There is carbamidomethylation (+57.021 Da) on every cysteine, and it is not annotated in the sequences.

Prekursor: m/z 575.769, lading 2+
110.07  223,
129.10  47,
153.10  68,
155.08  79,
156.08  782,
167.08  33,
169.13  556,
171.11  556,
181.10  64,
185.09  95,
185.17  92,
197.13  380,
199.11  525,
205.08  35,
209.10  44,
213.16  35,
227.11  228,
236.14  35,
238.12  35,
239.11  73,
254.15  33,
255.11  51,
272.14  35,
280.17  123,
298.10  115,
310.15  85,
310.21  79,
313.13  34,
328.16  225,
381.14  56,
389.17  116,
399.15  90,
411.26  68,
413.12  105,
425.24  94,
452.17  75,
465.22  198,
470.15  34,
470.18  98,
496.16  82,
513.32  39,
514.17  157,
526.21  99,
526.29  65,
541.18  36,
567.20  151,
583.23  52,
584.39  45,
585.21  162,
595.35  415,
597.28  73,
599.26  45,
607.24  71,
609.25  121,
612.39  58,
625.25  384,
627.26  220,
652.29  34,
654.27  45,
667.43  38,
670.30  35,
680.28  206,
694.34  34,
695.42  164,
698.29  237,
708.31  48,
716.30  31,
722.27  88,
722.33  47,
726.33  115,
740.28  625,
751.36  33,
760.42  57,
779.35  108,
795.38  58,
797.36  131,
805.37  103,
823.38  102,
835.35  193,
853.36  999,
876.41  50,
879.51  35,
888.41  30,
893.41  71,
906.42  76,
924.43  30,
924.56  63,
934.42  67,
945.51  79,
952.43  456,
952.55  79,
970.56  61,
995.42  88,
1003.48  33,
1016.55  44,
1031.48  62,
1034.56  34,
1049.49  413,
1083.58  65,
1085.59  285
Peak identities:
* 853.36 = y7+
* 156.08 = y1+
* 740.28 = y6+
* 169.13 = PV-CO internal
* 171.11 = a2+
* 199.11 = b2+
* 952.43 = y8+
* 1049.49 = y9+
* 625.25 = y5+
* 197.13 = PV internal
* 227.11 = y2+
* 328.16 = y3+
* 110.07 = H immonium
* 465.22 = y4+
* 835.35 = y7-H2O+
* 514.17 = DCHT internal
* 280.17 = b3-H2O+
* 298.10 = CH internal
* 413.12 = DCH internal
* 805.37 = b7-H2O+
* 823.38 = b7+
* 526.21 = LDCH internal
* 470.18 = CHTA internal
* 425.24 = PVLD internal
* 185.17 = VL-CO internal
* 399.15 = CHT internal
* 722.27 = y6-H2O+
* 310.15 = y3-H2O+
* 310.21 = PVL internal
* 906.42 = b8-H2O+
* 239.11 = HT internal
* 607.24 = y5-H2O+
* 411.26 = b4+
* 934.42 = y8-H2O+
* 526.29 = b5+
* 181.10 = b2-H2O+
* 1031.48 = y9-H2O+
* 795.38 = a7+
* 381.14 = CHT-H2O internal
* 722.33 = PVLDCH internal
* 209.10 = y2-H2O+
* 213.16 = VL internal
* 313.13 = y5++
* 924.43 = b8+
Peptide candidates: {"TPVLDCHTAH": "99%"}
Modified residues: only the fixed ones; Chemical formula: C48H75N15O16S; Theoretical neutral mass: 1149.5237 Da; Matched intensity: 66%; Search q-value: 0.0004; Protein: Elongation factor 1-alpha (eef-1A.1, P53013); Position in protein: 358-367; Measured neutral mass: 1149.523 Da; Order taken from the database: none

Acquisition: Sample from Caenorhabditis elegans. The study asks whether the disordered C-terminal domain of the synaptonemal complex protein SYP-4 carries phosphorylation sites that regulate meiotic crossovers in C. elegans. HA-tagged SYP-4 was immunoprecipitated from meiotic nuclei of synchronised young adults (three biological replicates; two trypsin-digested, one chymotrypsin-digested) and analysed for phosphosites. There are no treatment or genotype comparisons. Experimental condition: strain: syp-4::ha(ie29); gfp::cosa-1(meIs8); genotype: HA-tagged SYP-4, GFP-tagged COSA-1; material: meiotic nuclei from germline; time: young adult (48 hours after L1); medium: peptone-enriched nematode growth medium with E. coli OP50; treatment: bait: anti-HA antibody (SYP-4::HA); extract: anti-HA immunoprecipitation, in-gel digestion. The proteins underwent chymotrypsin digestion.